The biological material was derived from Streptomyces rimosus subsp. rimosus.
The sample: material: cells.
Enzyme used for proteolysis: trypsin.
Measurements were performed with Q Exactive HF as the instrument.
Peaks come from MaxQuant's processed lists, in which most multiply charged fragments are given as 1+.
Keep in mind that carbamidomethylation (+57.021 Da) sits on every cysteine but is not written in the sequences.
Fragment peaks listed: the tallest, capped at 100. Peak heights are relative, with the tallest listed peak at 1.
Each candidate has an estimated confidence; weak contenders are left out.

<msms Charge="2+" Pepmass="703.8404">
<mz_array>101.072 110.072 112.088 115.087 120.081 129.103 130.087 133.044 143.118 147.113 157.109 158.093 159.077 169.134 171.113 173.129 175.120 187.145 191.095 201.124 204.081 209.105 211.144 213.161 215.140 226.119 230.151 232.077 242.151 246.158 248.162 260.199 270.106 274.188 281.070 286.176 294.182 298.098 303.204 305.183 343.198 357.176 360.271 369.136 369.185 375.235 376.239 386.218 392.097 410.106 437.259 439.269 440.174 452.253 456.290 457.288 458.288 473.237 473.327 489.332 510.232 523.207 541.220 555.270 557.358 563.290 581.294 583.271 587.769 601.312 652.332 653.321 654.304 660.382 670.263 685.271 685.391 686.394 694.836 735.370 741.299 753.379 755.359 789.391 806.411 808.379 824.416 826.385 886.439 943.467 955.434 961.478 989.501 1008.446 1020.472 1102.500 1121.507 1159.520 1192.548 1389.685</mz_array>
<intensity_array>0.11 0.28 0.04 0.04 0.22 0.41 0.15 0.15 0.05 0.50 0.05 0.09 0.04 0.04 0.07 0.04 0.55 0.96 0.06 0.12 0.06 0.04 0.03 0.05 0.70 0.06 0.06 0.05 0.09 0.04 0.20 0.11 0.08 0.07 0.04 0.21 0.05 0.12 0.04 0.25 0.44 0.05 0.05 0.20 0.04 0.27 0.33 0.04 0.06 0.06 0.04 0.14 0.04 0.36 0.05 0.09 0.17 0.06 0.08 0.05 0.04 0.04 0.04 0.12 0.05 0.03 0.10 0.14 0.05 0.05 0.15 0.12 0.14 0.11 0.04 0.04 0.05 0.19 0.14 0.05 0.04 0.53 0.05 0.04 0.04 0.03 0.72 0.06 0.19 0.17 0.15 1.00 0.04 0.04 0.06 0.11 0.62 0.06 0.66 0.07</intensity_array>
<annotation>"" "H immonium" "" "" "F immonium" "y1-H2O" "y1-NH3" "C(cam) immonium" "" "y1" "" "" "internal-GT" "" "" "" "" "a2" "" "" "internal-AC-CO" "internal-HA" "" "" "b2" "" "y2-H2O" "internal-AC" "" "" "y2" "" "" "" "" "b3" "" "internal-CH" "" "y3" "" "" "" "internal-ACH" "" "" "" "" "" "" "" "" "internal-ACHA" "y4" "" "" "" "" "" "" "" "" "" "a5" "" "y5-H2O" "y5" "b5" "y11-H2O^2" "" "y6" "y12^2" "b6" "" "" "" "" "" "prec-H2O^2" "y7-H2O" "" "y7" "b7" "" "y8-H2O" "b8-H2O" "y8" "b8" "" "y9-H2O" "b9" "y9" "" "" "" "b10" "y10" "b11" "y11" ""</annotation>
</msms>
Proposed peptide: TLACHATAEFGTK [almost certain]
Modifications: only the fixed ones
Precursor error: +0.2 ppm
From protein: Acyl-CoA dehydrogenase (acdA1, A0ABY3YTN0)
Location: 100-112
Termini: one end was not made by the enzyme